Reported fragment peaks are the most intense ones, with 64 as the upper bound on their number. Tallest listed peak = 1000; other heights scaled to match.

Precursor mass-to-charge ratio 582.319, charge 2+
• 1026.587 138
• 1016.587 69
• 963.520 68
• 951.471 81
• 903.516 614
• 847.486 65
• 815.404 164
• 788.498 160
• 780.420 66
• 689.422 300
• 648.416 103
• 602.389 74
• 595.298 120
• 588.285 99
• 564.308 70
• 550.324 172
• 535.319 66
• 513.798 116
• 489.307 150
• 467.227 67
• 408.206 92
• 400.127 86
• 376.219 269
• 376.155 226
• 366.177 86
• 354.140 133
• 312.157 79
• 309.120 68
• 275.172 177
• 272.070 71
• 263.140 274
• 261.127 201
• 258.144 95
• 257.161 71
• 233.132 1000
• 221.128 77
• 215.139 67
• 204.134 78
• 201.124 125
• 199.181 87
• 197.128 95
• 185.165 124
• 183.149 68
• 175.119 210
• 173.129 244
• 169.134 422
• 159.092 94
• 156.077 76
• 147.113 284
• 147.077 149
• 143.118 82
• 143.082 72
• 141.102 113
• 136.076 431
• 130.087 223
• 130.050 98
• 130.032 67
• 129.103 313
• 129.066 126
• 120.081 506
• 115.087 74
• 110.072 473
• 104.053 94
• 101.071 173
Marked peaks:
147.11: y1
275.17: y2
376.22: y3
489.31: y4
602.39: y5
689.42: y6
788.50: y7
903.52: y8
261.13: b2
376.16: b3
129.10: y1-H2O
130.09: y1-NH3
257.16: y2-H2O
258.14: y2-NH3
197.13: b2-CH4SO
312.16: b3-CH4SO
233.13: a2
550.32: p-CH4SO(2+)
101.07: immonium Q
104.05: immonium M
Candidates: {"M[+15.9949]IDVSLLTQK": "high"}
Modifications: oxidation on M1
Formula: C50H90N12O17S
Calculated monoisotopic mass: 1162.6268 Da
Intensity explained: 44%
Bonds covered: 8 of 9
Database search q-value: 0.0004
Source protein: Xaa-Pro aminopeptidase 1 (XPNPEP1, A0A8V0ZD89)
Residues: 571-580
Taxon: Gallus gallus
Measured neutral mass: 1162.623 Da
Order not shown by the fragments: M1-I2

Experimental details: The sample: organism: Gallus gallus; fraction: high-pH fraction 7. The proteins underwent trypsin digestion. Data were collected with HCD fragmentation on Q Exactive.